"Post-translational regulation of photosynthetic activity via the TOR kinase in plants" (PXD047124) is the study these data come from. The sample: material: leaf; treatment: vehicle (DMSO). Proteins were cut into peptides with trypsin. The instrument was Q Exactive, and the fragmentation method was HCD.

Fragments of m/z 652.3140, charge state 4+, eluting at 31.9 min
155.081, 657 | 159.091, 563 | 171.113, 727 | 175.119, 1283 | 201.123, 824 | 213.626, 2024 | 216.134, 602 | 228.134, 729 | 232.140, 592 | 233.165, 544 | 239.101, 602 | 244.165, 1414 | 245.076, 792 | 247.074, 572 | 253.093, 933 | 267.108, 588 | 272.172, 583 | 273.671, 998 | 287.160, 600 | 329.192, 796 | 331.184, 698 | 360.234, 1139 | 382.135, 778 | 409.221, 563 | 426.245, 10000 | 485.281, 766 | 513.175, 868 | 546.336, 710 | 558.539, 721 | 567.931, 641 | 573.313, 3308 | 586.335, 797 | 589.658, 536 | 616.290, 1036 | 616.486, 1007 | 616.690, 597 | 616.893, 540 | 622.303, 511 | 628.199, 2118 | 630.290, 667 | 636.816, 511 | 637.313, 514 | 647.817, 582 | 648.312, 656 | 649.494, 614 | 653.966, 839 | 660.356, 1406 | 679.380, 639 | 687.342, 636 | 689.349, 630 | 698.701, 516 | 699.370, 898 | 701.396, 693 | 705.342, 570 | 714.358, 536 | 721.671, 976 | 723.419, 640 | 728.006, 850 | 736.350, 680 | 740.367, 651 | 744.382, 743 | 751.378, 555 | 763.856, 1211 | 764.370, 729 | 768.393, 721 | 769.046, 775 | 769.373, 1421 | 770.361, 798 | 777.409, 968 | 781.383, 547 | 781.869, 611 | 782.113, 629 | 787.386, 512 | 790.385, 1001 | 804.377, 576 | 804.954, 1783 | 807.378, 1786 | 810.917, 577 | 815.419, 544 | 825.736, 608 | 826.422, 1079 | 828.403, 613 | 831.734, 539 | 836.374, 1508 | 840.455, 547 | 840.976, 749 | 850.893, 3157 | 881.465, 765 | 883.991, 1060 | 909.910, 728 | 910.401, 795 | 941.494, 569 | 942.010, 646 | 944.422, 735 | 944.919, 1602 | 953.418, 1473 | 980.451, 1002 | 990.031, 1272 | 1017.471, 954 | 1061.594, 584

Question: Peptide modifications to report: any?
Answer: No, none.

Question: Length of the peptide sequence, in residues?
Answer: 22 residues in total.

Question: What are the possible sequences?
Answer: {"MDEHDPDSAYLRLQFSKFPGPR": "99%"}

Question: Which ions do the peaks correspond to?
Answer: 155.081 = int(PG); 175.119 = y(1); 213.626 = y(4)++; 216.134 = int(SK); 245.076 = int(DE); 247.074 = b(2); 253.093 = int(HD); 267.108 = int(EH); 272.172 = y(2); 287.160 = y(5)++; 329.192 = y(3); 382.135 = int(DEH); 409.221 = y(4)-NH3; 426.245 = y(4); 513.175 = b(4); 546.336 = int(YLRL); 558.539 = y(19)++++; 573.313 = y(5); 589.658 = y(15)+++; 628.199 = b(5); 647.817 = p-H2O++++; 660.356 = y(17)+++; 698.701 = y(18)+++; 723.419 = y(12)++; 744.382 = y(19)+++; 787.386 = y(20)+++; 804.954 = y(13)++; 825.736 = y(21)+++; 836.374 = b(14)++; 883.991 = y(15)++; 909.910 = b(15)++; 941.494 = y(16)++; 944.422 = b(16)-H2O++; 944.919 = b(16)-NH3++; 953.418 = b(16)++; 990.031 = y(17)++; 1017.471 = b(17)++